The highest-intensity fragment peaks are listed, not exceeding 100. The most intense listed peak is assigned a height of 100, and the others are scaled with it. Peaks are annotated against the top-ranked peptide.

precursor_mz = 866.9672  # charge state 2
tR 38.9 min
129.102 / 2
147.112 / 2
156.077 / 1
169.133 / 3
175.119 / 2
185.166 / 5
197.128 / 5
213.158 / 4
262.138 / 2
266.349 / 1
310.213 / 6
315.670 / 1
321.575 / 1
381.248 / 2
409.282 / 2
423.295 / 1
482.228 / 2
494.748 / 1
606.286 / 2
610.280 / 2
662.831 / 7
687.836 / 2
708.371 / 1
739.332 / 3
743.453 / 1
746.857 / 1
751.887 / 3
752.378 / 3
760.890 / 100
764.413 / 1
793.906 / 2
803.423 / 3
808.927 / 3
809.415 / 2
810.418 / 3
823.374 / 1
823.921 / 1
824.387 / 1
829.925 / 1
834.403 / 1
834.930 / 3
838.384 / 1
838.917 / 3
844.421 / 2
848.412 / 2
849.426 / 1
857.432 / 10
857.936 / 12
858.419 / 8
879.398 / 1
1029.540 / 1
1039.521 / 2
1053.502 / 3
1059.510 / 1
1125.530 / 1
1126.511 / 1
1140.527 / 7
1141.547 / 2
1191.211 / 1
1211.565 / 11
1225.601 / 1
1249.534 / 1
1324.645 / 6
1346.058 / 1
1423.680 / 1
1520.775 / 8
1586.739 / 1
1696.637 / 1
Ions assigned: 147.112 -> y1 +K, 262.138 -> y2 +D, 482.228 -> y4 +GY, 610.280 -> y5 +Q, 739.332 -> y6 +E, 1053.502 -> y8 +WK, 1140.527 -> y9 +S, 1211.565 -> y10 +A, 606.286 -> y10++, 1324.645 -> y11 +L, 662.831 -> y11++, 1520.775 -> y13 +PV, 760.890 -> y13++, 810.418 -> y14++ +V, 213.158 -> b2 +LV, 310.213 -> b3 +P, 409.282 -> b4 +V, 793.906 -> b14++, 129.102 -> y1-H2O, 849.426 -> y7-H2O, 751.887 -> y13-H2O++, 752.378 -> y13-NH3++, 185.166 -> a2, 169.133 -> int(VP-CO), 197.128 -> int(VP), 381.248 -> int(PVLA)
Rank 1: LVPVLASWKEQGYDK
Conf.: confident
Modified residues: none

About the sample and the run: The fragments were produced by HCD. The sample consists of synthetic peptides.